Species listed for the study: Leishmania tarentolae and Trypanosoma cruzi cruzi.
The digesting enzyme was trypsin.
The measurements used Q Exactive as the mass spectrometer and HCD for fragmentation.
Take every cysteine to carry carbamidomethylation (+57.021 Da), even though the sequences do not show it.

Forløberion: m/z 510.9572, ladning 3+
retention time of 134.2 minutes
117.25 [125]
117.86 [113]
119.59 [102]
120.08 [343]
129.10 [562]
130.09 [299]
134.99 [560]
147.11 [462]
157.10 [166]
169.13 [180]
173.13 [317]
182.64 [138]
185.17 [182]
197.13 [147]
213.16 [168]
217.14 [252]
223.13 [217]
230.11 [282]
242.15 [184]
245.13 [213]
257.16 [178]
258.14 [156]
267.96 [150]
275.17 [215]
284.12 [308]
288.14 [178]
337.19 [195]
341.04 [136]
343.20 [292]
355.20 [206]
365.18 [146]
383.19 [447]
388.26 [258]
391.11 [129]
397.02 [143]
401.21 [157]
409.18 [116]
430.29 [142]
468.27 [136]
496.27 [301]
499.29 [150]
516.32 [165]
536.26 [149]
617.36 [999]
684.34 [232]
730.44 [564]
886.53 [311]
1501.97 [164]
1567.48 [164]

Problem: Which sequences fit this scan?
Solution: EATVIMGVLTQLQK
Match probability: 0.99

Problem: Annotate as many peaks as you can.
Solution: 129.10 -> y1-H2O, 130.09 -> y1-NH3, 147.11 -> y1, 157.10 -> int(GV), 185.17 -> int(VI-CO), 213.16 -> int(VI), 217.14 -> int(IM-CO), 230.11 -> int(TQ), 242.15 -> int(QL), 245.13 -> int(IM), 257.16 -> y2-H2O, 258.14 -> y2-NH3, 275.17 -> y2, 284.12 -> b3-H2O, 288.14 -> int(MGV), 343.20 -> int(LTQ), 383.19 -> b4-H2O, 388.26 -> y3, 401.21 -> b4, 496.27 -> b5-H2O, 499.29 -> y4-NH3, 516.32 -> y4, 617.36 -> y5, 684.34 -> b7-H2O, 730.44 -> y6, 886.53 -> y8

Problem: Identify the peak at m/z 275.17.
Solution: m/z 275.17 is assigned as y2, that is, the last 2 residues (QK), charge 1+.

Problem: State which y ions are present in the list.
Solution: y1, y2, y3, y4, y5, y6 and y8.

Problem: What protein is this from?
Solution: Uncharacterized protein (LtaPh_1500700, A0A640KBX9, Leishmania tarentolae), residues 179 to 192.